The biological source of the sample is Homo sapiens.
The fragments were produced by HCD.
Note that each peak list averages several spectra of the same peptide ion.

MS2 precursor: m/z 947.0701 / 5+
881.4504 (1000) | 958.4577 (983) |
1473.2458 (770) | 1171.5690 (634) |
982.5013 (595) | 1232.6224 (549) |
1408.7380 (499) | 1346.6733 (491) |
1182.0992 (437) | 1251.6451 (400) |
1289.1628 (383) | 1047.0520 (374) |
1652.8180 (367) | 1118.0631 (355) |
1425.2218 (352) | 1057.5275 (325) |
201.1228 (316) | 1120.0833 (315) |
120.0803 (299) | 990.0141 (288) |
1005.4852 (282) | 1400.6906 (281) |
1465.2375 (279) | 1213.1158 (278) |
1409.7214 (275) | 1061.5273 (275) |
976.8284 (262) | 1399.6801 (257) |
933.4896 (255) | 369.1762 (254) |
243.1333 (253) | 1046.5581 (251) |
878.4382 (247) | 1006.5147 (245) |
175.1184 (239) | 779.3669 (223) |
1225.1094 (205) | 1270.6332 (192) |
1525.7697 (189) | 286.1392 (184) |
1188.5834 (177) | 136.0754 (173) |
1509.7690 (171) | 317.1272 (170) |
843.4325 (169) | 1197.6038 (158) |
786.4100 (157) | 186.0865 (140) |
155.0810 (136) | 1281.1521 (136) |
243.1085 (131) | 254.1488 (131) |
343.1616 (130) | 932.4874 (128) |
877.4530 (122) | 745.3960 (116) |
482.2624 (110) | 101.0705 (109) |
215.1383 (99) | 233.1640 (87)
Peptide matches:
1. DLRNVSTGDVNVEMNAAPGVDLTQLLNNMRSQYEQLAEQNRK [fairly confident, 90%]
Intensity explained: 51% | Backbone bonds with an ion: 15 of 41 | Protein: Keratin, type I cytoskeletal 10 (KRT10, P13645) | Protein's organism: Homo sapiens | Order not fixed by the main ion series: D1-T7, M14-A17, P18-V20, L26-L36, A37-K42
Explained peaks:
745.40,y6
1061.53,y17(2+)
1118.06,y18(2+) +L
1182.10,y19(2+) +Q
1232.62,y20(2+) +T
1289.16,y21(2+) +L
1346.67,y22(2+) +D
1473.25,y25(2+) +PGV
982.50,y25(3+)
786.41,b7
843.43,b8 +G
958.46,b9 +D
1057.53,b10 +V
1171.57,b11 +N
1270.63,b12 +V
1399.68,b13 +E
201.12,a2
155.08,internal PG
186.09,internal NA
215.14,internal LT
243.11,internal QN
254.15,internal PGV
317.13,internal MNA
343.16,internal NVE
369.18,internal PGVD
482.26,internal PGVDL
101.07,immonium Q
136.08,immonium Y
1400.69,b13 iso1